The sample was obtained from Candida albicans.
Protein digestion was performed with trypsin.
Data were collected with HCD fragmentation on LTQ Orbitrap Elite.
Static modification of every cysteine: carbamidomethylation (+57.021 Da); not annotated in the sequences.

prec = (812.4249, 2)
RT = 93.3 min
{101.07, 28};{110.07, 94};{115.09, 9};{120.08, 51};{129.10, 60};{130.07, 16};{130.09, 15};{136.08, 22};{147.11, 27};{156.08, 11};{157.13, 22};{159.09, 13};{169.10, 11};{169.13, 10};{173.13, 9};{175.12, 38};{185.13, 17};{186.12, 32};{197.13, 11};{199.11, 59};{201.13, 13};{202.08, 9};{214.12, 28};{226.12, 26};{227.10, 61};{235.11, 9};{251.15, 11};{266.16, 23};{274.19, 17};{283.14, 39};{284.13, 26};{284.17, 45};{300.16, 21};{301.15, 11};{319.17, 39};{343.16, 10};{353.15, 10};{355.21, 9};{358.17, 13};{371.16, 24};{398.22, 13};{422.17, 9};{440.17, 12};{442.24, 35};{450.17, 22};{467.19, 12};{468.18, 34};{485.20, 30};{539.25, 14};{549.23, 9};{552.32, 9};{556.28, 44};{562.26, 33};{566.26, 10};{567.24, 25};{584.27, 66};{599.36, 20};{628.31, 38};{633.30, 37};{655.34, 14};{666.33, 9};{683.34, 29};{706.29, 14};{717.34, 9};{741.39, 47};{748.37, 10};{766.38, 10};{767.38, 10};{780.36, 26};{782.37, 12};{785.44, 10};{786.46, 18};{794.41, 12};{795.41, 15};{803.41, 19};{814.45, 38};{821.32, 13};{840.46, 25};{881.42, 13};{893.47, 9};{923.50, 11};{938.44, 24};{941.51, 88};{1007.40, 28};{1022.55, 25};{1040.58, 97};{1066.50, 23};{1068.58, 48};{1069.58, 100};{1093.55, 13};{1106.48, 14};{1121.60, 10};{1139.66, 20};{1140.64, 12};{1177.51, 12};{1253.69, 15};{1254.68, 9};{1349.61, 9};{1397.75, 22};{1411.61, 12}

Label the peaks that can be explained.
147.11 is y1 +K; 284.17 is y2 +H; 355.21 is y3 +A; 442.24 is y4 +S; 628.31 is y6 +AD; 741.39 is y7 +L; 840.46 is y8 +V; 941.51 is y9 +T; 1040.58 is y10 +V; 1139.66 is y11 +V; 1253.69 is y12 +N; 1397.75 is y14 +GS; 227.10 is b2 +PE; 284.13 is b3 +G; 371.16 is b4 +S; 485.20 is b5 +N; 584.27 is b6 +V; 683.34 is b7 +V; 129.10 is y1-H2O; 130.09 is y1-NH3; 266.16 is y2-H2O; 923.50 is y9-H2O; 353.15 is b4-H2O; 467.19 is b5-H2O; 468.18 is b5-NH3; 566.26 is b6-H2O; 567.24 is b6-NH3; 766.38 is b8-H2O; 199.11 is a2; 343.16 is a4; 556.28 is a6; 157.13 is internal-LA-CO; 173.13 is internal-VT-CO; 185.13 is internal-LA; 186.12 is internal-NV-CO; 201.13 is internal-VT; 202.08 is internal-SN; 214.12 is internal-NV; 283.14 is internal-SNV-H2O; 300.16 is internal-LAD; 301.15 is internal-SNV; 358.17 is internal-GSNV; 110.07 is Imm-H

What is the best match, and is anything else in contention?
{"PEGSNVVTVLADSAHK": 0.99}

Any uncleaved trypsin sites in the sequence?
Zero missed sites.